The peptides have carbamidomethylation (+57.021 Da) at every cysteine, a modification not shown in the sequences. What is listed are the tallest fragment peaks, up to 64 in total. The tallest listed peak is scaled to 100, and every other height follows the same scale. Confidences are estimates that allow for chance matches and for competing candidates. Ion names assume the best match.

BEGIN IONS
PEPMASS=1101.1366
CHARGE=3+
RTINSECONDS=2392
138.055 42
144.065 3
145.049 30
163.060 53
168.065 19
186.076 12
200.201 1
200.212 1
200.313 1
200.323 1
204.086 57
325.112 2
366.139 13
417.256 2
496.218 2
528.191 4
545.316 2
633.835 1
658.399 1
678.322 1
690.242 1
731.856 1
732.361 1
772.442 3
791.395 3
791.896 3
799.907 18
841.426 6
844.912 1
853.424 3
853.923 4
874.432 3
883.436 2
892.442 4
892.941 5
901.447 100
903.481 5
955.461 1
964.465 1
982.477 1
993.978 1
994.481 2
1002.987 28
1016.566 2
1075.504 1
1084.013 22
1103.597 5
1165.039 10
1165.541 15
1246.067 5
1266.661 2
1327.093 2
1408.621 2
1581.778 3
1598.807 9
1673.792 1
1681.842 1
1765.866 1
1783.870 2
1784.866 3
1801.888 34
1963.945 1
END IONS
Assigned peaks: y3 +NRK (417.256) | y4 +Q (545.316) | y5 +L (658.399) | y6 +N (772.442) | y7 +M (903.481) | y8 +I (1016.566) | y9 +S (1103.597) | y10 +Y (1266.661) | y10(2+) (633.835) | b4 (496.218) | b6-H2O (678.322) | b10-NH3 (1165.541) | oxonium HexNAc fragment (138.055) | oxonium HexNAc fragment (144.065) | oxonium HexNAc-2H2O (168.065) | oxonium HexNAc-H2O (186.076) | oxonium HexNAc (204.086) | oxonium HexHexNAc (366.139) | oxonium Hex2HexNAc (528.191) | Y0(2+) (799.907) | Y1(2+) (901.447) | Y2(2+) (1002.987) | Y3(2+) (1084.013) | Y4(2+) (1165.039) | Y5(2+) (1246.067) | Y0 (1598.807) | Y1 (1801.888)
Best hit: FAN(HexNAc2Hex8)YSIMNLQNRK - 90%
Modifications: an N-glycan of composition HexNAc2Hex8 on N3
Calculated mass: 3300.3848 Da
Share of listed intensity explained: 73%
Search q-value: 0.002
Measured neutral mass: 3300.388 Da
Residues the ladder does not order: F1-N3, N11-K13

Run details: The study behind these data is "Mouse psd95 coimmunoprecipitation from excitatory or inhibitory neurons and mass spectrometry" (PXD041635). The sample was obtained from Mus musculus. The sample: genotype: PSD95-GFP knock-in, Cre in CaMKII excitatory neurons; neuron type: excitatory; extract: GFP nanobody pull-down of PSD95 complexes. Proteins were cut into peptides with trypsin. How were the spectra acquired? On LTQ, using HCD.